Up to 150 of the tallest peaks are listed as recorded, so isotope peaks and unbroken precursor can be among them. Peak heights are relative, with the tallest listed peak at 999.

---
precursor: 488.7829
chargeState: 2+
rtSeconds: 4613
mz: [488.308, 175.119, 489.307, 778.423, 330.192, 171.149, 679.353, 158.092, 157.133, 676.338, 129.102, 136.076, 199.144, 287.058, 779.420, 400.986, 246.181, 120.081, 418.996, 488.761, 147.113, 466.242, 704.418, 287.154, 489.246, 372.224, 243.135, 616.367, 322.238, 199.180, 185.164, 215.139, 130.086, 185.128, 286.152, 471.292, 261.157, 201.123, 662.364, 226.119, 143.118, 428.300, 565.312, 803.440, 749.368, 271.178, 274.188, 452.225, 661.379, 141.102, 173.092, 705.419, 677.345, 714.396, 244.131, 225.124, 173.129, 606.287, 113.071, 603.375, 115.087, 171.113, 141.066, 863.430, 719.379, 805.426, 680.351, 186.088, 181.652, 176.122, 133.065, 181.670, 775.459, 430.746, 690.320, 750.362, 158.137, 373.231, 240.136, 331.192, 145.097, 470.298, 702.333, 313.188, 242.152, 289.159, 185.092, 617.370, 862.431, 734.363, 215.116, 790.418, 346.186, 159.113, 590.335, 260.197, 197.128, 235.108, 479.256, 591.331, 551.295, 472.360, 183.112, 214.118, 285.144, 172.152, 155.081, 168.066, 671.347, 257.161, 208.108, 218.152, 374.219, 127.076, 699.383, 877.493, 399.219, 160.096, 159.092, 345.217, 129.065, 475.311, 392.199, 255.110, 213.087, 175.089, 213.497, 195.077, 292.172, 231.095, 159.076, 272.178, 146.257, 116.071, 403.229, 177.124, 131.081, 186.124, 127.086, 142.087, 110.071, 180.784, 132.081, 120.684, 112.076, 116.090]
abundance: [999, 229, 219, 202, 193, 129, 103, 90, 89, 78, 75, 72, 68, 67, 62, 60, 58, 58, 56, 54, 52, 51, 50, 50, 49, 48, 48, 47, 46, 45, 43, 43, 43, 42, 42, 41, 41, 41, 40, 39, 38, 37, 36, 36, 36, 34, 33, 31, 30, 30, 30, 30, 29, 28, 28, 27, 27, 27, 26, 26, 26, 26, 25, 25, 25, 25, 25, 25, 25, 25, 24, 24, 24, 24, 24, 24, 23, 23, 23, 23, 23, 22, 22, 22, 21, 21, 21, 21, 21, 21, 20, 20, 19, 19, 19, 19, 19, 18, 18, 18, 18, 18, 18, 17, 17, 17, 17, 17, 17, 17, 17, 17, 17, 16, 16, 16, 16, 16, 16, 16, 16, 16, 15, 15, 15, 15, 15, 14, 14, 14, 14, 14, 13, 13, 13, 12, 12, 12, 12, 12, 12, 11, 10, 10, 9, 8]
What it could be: {"VVVNVYQR": 0.99}
Monoisotopic mass: 975.5502 Da; Precursor mass error: +1.1 ppm; Intensity explained: 20%; Bond coverage: 6 of 7; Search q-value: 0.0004; From protein: Possible bifunctional enzyme: 2-hydroxyhepta-2,4-diene-1,7-dioate isomerase (HHDD isomerase) + cyclase/dehydrase (Rv0939, O86346); Residues: 608-615; Measured neutral mass: 975.551 Da
Fragment matches: 175.119 is y1; 778.423 is y6; 171.149 is a2; 679.353 is y5; 158.092 is y1-NH3; 136.076 is immonium Y; 199.144 is b2; 779.420 is y6 13C; 466.242 is y3; 286.152 is y2-NH3; 565.312 is y4; 680.351 is y5 13C; 176.122 is y1 13C; 313.188 is internal VVN; 172.152 is a2 13C; 877.493 is y7

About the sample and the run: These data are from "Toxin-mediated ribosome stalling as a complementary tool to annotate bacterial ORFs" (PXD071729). The sample comes from Mycobacterium tuberculosis H37Rv. Protein digestion was performed with trypsin. Acquisition instrument: Orbitrap Eclipse.